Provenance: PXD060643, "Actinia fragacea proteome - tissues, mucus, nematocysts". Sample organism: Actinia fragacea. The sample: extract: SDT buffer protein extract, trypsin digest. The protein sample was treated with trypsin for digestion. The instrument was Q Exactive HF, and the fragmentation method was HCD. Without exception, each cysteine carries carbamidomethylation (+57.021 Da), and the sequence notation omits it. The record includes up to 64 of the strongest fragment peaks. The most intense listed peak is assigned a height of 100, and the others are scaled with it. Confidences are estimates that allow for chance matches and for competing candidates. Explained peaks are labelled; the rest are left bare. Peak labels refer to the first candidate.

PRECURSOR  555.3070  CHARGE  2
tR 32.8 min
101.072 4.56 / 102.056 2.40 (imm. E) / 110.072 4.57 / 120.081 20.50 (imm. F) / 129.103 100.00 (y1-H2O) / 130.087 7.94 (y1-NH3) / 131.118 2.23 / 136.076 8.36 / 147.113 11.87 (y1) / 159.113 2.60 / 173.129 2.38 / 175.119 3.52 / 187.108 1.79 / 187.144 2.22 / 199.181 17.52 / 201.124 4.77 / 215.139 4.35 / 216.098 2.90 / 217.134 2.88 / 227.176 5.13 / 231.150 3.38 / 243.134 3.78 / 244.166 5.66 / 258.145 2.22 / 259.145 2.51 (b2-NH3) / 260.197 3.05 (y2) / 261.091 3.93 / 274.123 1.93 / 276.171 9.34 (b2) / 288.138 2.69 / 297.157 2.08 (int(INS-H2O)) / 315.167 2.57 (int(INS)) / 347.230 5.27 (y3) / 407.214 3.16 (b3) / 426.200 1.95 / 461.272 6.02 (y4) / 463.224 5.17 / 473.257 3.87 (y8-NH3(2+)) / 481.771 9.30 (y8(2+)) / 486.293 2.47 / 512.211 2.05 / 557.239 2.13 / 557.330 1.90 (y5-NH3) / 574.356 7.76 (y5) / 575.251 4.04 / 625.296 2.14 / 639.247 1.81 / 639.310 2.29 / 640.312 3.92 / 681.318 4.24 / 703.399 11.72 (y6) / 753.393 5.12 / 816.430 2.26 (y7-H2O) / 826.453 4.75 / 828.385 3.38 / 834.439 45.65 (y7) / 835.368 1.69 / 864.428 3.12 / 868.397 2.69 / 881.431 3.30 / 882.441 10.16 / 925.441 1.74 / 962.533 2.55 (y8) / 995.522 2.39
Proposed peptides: {"FKMEINSLK": "confident, 99%"}
Mods: none
Calculated mass: 1108.5951 Da
Error: +3.9 ppm
Explained intensity: 61%
Bonds covered: 8 of 8
From protein: Major antigen-like (LOC116302485, A0A6P8ILG1)
Measured neutral mass: 1108.599 Da